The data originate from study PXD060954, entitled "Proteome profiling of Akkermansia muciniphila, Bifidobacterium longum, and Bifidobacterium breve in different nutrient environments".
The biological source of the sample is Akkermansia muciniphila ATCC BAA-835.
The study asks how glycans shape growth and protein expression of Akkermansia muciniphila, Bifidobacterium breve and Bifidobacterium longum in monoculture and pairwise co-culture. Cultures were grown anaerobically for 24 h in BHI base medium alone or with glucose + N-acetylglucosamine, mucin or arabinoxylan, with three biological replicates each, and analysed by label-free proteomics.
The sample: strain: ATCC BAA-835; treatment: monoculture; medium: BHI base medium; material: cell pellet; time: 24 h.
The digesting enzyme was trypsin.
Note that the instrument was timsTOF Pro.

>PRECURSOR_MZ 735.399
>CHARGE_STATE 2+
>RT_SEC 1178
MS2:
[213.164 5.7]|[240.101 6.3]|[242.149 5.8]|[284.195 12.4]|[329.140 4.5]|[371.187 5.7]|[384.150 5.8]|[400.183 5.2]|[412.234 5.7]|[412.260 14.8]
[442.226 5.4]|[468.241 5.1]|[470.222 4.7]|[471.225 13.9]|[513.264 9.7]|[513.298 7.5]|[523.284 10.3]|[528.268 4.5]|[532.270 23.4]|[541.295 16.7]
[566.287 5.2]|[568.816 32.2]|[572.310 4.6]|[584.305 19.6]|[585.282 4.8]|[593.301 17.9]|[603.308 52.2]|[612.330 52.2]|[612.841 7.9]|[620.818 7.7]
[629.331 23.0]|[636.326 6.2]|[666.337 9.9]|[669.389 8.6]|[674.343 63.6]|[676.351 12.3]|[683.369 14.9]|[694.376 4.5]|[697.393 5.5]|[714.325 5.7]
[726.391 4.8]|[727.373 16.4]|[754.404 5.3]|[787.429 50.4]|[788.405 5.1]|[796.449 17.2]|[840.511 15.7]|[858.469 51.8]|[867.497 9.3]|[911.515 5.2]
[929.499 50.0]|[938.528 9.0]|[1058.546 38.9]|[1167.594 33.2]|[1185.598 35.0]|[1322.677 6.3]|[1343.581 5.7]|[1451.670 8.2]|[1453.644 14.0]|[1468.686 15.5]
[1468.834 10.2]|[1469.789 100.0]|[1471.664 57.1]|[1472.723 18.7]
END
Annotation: 284.20: b3 | 400.18: int. AQEA | 412.26: b4 | 442.23: int. LAQE | 513.30: a5 | 523.28: b5-H2O | 532.27: y4 | 541.30: b5 | 603.31: y5 | 612.33: b6 | 620.82: y12-NH3++ | 629.33: y12++ | 666.34: b7-NH3 | 674.34: y6 | 683.37: b7 | 726.39: parent-H2O++ | 787.43: y7 | 796.45: b8 | 858.47: y8 | 867.50: b9 | 929.50: y9 | 938.53: b10 | 1058.55: y10 | 1469.79: parent
Candidate peptides:
1. VLAQEAALAALEDR	firm, 99%
Modifications: none
Elemental formula: C63H108N18O22
Calculated mass: 1468.7886 Da
Explained intensity: 58%
Backbone bonds with an ion: 9 of 13
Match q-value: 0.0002
Source protein: Histidinol-phosphate aminotransferase (hisC, B2UPR9)
Organism: Akkermansia muciniphila
Peptide ends: one end was not made by the enzyme
Order not fixed by the main ion series: V1-L2, L11-R14